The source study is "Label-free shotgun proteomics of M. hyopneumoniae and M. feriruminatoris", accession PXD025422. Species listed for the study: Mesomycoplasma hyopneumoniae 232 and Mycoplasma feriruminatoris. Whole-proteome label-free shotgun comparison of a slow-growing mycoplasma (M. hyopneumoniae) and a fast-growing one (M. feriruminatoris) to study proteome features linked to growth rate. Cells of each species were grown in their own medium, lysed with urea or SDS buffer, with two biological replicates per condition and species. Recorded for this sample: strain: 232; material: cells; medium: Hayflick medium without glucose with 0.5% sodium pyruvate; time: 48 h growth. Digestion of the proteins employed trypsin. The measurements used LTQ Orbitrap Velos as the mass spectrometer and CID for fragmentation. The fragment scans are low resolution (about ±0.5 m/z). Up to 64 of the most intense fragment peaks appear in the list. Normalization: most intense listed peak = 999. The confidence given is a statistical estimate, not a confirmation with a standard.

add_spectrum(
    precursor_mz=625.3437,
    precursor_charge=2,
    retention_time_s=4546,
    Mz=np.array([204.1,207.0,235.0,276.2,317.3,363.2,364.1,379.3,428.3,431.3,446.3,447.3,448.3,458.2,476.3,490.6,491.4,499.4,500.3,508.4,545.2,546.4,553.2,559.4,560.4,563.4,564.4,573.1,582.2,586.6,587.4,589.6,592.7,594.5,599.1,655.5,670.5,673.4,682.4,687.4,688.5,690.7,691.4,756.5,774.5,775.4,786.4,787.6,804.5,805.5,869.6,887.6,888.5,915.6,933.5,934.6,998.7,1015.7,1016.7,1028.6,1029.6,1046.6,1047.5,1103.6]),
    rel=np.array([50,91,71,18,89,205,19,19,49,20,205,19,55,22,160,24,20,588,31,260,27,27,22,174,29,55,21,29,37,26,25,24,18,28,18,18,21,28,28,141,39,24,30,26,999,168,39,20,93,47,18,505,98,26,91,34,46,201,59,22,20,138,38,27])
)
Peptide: SFQISQIELGK
ID confidence: high, 99%
Theoretical neutral mass: 1248.6714 Da
Error: +1.2 ppm
Backbone bonds with an ion: 9 of 10
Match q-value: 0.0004
Organism: Mesomycoplasma hyopneumoniae
Peptide ends: one end was not made by the enzyme
Peak identities:
204.1	y2
317.3	y3
446.3	y4
559.4	y5
687.4	y6
774.5	y7
887.6	y8
1015.7	y9
508.4	y9++
235.0	b2
363.2	b3
476.3	b4
563.4	b5
691.4	b6
804.5	b7
933.5	b8
1046.6	b9
1103.6	b10
428.3	y4-H2O
670.5	y6-NH3
756.5	y7-H2O
499.4	y9-H2O++
545.2	b5-H2O
546.4	b5-NH3
673.4	b6-H2O
786.4	b7-H2O
915.6	b8-H2O
1028.6	b9-H2O
207.0	a2
448.3	a4
364.1	b3 13C
447.3	y4 13C
560.4	y5 13C
564.4	b5 13C
688.5	y6 13C
775.4	y7 13C
805.5	b7 13C
888.5	y8 13C
934.6	b8 13C
1016.7	y9 13C
1047.5	b9 13C